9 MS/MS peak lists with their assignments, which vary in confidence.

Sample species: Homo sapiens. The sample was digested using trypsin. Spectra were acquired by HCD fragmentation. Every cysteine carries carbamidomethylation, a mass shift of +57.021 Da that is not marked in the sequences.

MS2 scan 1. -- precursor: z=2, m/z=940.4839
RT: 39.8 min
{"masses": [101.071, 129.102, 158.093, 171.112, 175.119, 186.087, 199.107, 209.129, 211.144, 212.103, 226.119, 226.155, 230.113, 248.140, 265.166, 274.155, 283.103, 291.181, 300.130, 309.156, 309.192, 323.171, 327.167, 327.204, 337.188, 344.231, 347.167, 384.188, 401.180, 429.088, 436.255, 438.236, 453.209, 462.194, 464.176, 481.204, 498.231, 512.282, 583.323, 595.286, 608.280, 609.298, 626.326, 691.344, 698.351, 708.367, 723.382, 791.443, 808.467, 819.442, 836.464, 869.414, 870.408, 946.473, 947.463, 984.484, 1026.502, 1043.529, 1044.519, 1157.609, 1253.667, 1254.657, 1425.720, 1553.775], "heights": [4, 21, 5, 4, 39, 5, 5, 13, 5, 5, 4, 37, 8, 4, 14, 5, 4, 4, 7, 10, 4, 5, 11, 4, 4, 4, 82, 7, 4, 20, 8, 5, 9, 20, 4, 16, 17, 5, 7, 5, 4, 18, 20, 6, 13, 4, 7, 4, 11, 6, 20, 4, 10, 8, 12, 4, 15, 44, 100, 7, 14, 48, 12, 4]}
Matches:
#1 KPTQGNPLPPQIFN[+0.9840]GDR, 0.98
Ions assigned: 101.071 immonium Q | 158.093 y1-NH3 | 171.112 int(PT-CO) | 175.119 y1 | 186.087 int(QG) | 199.107 int(PT) | 209.129 b2-NH3 | 211.144 int(PL) | 212.103 int(NP) | 226.119 int(PQ) | 226.155 b2 | 230.113 int(TQ) | 300.130 int(QGN) | 309.156 int(PTQ-H2O) | 309.192 b3-H2O | 323.171 int(PPQ) | 327.167 int(PTQ) | 327.204 b3 | 347.167 y3 | 384.188 int(PTQG) | 401.180 int(TQGN) | 436.255 int(LPPQ) | 438.236 b4-NH3 | 462.194 y4 | 498.231 int(PTQGN) | 512.282 b5 | 583.323 int(PPQIF) | 595.286 int(PTQGNP) | 609.298 b6-NH3 | 626.326 b6 | 698.351 int(PPQIFN[+0.9840]) | 723.382 b7 | 808.467 a8 | 819.442 b8-NH3 | 836.464 b8 | 947.463 y8 | 1026.502 y9-H2O | 1044.519 y9 | 1157.609 y10 | 1254.657 y11 | 1425.720 y13 | 1553.775 y14

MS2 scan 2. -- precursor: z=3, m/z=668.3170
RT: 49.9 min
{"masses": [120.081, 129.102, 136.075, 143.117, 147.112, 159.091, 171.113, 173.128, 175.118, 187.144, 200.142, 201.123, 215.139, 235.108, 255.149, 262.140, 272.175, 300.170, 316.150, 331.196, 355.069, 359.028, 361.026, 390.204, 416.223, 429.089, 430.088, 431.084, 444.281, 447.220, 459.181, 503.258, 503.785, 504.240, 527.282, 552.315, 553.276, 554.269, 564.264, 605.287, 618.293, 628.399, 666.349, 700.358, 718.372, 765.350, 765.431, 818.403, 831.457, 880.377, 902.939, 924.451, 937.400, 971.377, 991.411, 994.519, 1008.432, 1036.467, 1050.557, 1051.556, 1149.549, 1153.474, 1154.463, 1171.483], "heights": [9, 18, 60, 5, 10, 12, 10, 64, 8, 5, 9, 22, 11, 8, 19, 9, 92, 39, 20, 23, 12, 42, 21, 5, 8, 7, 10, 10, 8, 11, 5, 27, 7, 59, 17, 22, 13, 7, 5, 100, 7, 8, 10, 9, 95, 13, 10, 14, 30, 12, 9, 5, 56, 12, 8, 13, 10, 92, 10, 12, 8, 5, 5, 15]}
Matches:
#1 TVDFTQDSNYLLTGGQDK picked at isotope +1, 0.90
Ions assigned: 120.081 immonium F | 129.102 y1-H2O | 136.075 immonium Y | 147.112 y1 | 173.128 a2 | 187.144 int(LT-CO) | 201.123 b2 | 215.139 int(LT) | 262.140 y2 | 316.150 b3 | 447.220 y4 | 504.240 y5 | 564.264 b5 | 605.287 y6 | 700.358 y7-H2O | 718.372 y7 | 831.457 y8 | 994.519 y9 | 1008.432 b9 | 1153.474 b10-H2O | 1154.463 b10-NH3 | 1171.483 b10

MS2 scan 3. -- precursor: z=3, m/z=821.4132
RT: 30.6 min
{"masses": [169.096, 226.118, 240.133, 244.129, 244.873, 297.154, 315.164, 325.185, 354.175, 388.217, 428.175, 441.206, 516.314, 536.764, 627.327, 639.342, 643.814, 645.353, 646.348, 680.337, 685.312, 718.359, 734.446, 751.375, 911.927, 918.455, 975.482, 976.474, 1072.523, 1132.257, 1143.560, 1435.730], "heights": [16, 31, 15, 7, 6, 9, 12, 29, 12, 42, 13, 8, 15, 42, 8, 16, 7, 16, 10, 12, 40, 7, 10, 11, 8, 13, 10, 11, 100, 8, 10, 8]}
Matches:
#1 DKAPVQPQQSPAAAPGGTDEKPSGK picked at isotope +1, 0.90
Ions assigned: 169.096 int(AP) | 226.118 b2-H2O | 240.133 int(PAA) | 244.129 b2 | 297.154 b3-H2O | 315.164 b3 | 325.185 int(PVQ) | 354.175 int(QPQ) | 388.217 y4 | 428.175 int(PGGTD) | 441.206 int(PQQS) | 516.314 y5 | 536.764 y11^2 | 639.342 b6 | 645.353 y6 | 918.455 y9 | 975.482 y10 | 1072.523 y11 | 1143.560 y12

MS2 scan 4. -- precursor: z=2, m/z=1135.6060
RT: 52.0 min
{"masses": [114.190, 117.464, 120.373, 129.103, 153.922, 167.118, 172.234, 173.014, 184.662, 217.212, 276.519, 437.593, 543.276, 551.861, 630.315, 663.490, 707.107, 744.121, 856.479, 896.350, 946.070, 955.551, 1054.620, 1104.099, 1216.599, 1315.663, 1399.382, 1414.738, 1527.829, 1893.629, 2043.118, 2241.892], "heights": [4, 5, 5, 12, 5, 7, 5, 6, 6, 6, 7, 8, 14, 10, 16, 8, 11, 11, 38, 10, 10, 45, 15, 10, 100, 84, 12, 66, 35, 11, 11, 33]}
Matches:
#1 VKEADSLLVVGSSLQVYSGYR, 0.90
Ions assigned: 543.276 b5 | 630.315 b6 | 856.479 b8 | 955.551 b9 | 1054.620 b10 | 1216.599 y11 | 1315.663 y12 | 1414.738 y13 | 1527.829 y14

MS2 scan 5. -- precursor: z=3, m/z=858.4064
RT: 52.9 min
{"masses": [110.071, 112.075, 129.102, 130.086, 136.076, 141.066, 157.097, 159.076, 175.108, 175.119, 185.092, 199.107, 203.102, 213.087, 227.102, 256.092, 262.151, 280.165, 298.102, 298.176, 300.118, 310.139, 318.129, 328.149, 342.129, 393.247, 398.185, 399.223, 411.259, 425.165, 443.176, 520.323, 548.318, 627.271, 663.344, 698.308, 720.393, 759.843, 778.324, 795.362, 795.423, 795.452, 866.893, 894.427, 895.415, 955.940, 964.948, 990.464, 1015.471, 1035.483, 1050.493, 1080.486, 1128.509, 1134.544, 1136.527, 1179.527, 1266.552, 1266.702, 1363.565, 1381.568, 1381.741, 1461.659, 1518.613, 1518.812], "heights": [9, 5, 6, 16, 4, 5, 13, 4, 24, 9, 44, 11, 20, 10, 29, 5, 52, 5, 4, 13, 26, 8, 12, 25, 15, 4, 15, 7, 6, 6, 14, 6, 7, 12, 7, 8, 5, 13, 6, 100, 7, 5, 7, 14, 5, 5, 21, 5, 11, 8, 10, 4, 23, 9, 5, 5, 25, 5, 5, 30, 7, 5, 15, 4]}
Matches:
#1 TTDPETPVTLHN[+0.9840]SEGVVPASYDSR, 0.90
Ions assigned: 110.071 immonium H | 129.102 int(GV-CO) | 136.076 immonium Y | 141.066 int(AS-H2O) | 157.097 int(GV) | 159.076 int(AS) | 175.108 a2 | 175.119 y1 | 185.092 b2-H2O | 199.107 int(TP) | 203.102 b2 | 213.087 int(DP) | 227.102 int(PE) | 262.151 y2 | 280.165 int(TPV-H2O) | 298.176 int(TPV) | 300.118 b3-H2O | 310.139 int(PET-H2O) | 318.129 b3 | 328.149 int(PET) | 342.129 int(DPE) | 398.185 y7^2 | 399.223 int(TPVT) | 411.259 int(PVTL) | 443.176 int(TDPE) | 548.318 int(PVTLH) | 627.271 y5 | 663.344 int(PVTLHN[+0.9840]) | 698.308 y6 | 759.843 y14^2 | 795.362 y7 | 894.427 y8

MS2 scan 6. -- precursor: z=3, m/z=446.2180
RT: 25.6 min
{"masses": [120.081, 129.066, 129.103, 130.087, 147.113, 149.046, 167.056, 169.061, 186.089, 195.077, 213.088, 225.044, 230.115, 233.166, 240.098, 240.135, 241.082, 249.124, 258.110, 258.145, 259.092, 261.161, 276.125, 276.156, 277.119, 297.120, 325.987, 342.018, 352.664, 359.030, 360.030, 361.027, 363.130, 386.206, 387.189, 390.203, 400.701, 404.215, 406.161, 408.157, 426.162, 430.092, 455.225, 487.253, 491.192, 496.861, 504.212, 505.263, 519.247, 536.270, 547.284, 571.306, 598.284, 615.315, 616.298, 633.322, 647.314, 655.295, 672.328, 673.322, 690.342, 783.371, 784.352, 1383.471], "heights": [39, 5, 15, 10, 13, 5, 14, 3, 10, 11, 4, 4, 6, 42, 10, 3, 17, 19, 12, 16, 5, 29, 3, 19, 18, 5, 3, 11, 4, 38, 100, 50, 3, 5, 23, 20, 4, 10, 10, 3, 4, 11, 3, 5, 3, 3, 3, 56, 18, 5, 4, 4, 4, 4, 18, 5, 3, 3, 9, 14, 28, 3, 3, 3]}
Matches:
#1 IFEEQGQTQEK, 0.99
Ions assigned: 120.081 immonium F | 129.103 y1-H2O | 130.087 y1-NH3 | 147.113 y1 | 186.089 int(QG) | 230.115 int(QT) | 233.166 a2 | 240.098 int(EQ-H2O) | 241.082 int(EE-H2O) | 249.124 int(FE-CO) | 258.110 int(EQ) | 258.145 y2-H2O | 259.092 int(EE) | 261.161 b2 | 276.156 y2 | 277.119 int(FE) | 386.206 y3-H2O | 387.189 y3-NH3 | 390.203 b3 | 400.701 y7-H2O^2 | 404.215 y3 | 406.161 int(FEE) | 487.253 y4-H2O | 505.263 y4 | 519.247 b4 | 615.315 y5-H2O | 616.298 y5-NH3 | 633.322 y5 | 672.328 y6-H2O | 673.322 y6-NH3 | 690.342 y6

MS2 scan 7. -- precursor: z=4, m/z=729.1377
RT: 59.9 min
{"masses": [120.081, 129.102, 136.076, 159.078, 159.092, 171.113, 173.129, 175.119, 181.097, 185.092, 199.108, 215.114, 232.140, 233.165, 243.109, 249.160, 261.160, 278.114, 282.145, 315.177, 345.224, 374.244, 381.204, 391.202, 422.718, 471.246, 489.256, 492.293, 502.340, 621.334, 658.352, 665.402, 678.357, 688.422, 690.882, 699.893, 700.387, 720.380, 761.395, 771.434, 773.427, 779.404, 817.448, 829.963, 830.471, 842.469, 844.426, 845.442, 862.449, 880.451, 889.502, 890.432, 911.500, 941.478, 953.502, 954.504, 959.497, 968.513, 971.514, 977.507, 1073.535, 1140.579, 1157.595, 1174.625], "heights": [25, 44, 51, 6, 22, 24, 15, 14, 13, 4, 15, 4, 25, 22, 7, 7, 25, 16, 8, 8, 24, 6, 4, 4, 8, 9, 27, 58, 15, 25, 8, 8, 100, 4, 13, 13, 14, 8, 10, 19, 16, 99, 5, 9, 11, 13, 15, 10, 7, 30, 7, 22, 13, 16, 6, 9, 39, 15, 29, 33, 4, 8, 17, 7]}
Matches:
#1 KSLNQSLAEWKLFIYNPTTGEFLGR picked at isotope +1, 0.90
Ions assigned: 120.081 immonium F | 136.076 immonium Y | 159.078 int(TG) | 159.092 immonium W | 171.113 int(LG) | 175.119 y1 | 199.108 b2-NH3 | 215.114 y2-NH3 | 232.140 y2 | 233.165 int(LF-CO) | 243.109 int(NQ) | 261.160 int(LF) | 278.114 int(YN) | 345.224 y3 | 374.244 int(LFI) | 381.204 y7-H2O^2 | 489.256 y9^2 | 492.293 y4 | 502.340 int(KLFI) | 621.334 y5 | 658.352 b6 | 678.357 y6 | 690.882 b12-H2O^2 | 699.893 b12^2 | 761.395 y7-H2O | 771.434 b7 | 773.427 b13^2 | 779.404 y7 | 829.963 b14^2 | 830.471 b14^2 13C | 842.469 b8 | 862.449 y8-H2O | 880.451 y8 | 911.500 b15^2 | 953.502 b9-H2O | 954.504 b9-H2O 13C | 959.497 y9-H2O | 968.513 b16^2 | 971.514 b9 | 977.507 y9 | 1073.535 y10-H2O | 1157.595 b10

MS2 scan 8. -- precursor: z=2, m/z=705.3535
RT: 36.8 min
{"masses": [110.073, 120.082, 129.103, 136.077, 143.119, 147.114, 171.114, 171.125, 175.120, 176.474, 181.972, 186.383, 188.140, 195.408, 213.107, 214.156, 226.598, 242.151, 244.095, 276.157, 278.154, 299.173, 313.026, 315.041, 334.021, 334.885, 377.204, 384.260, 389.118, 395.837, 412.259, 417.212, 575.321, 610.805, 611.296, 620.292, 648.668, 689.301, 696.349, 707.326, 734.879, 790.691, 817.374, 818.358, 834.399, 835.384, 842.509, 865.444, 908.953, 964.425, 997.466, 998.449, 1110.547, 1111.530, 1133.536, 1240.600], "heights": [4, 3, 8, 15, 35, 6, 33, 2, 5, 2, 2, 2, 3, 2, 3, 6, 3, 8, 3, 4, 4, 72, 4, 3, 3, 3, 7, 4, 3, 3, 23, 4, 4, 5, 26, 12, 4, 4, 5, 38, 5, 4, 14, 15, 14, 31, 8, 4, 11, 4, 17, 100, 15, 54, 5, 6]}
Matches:
#1 GLQLYQSN[+0.9840]QTEK, 0.50
#2 GLQLYQSNQ[+0.9840]TEK, 0.45
Ions assigned (first sequence): 129.103 y1-H2O | 136.077 immonium Y | 143.119 a2 | 147.114 y1 | 171.114 b2 | 214.156 int(LQ-CO) | 242.151 int(LQ) | 244.095 int(N[+0.9840]Q) | 276.157 y2 | 299.173 b3 | 377.204 y3 | 384.260 a4 | 412.259 b4 | 575.321 b5 | 611.296 y10-H2O^2 | 620.292 y5 | 696.349 prec-H2O^2 | 707.326 y6 | 817.374 y7-H2O | 818.358 y7-NH3 | 835.384 y7 | 998.449 y8 | 1111.530 y9

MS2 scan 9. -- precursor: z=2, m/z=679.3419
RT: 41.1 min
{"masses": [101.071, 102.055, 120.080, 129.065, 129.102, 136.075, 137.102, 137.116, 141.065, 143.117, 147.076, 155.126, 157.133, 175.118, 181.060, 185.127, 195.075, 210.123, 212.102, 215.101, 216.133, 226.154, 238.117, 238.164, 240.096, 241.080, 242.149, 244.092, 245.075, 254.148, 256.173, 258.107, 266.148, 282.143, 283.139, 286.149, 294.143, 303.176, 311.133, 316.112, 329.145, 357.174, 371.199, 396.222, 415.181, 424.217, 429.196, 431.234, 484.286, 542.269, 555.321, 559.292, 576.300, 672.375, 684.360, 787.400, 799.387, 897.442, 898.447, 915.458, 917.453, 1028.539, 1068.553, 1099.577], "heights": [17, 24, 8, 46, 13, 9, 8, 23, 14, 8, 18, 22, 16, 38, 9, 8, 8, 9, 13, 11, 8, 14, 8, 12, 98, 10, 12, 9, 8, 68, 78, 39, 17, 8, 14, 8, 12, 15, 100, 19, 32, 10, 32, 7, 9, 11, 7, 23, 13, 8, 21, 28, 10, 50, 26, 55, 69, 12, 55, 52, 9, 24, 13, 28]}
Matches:
#1 EQALQDLQQQR picked at isotope +1, 0.90
Ions assigned: 101.071 immonium Q | 102.055 a1 | 157.133 int(AL-CO) | 175.118 y1 | 185.127 int(AL) | 240.096 b2-H2O | 241.080 b2-NH3 | 242.149 int(LQ) | 244.092 int(QD) | 258.107 b2 | 286.149 y2-NH3 | 303.176 y2 | 311.133 b3-H2O | 329.145 b3 | 357.174 int(LQD) | 424.217 b4-H2O | 431.234 y3 | 542.269 y4-NH3 | 559.292 y4 | 672.375 y5 | 787.400 y6 | 897.442 y7-H2O | 898.447 y7-H2O 13C | 915.458 y7 | 1028.539 y8 | 1099.577 y9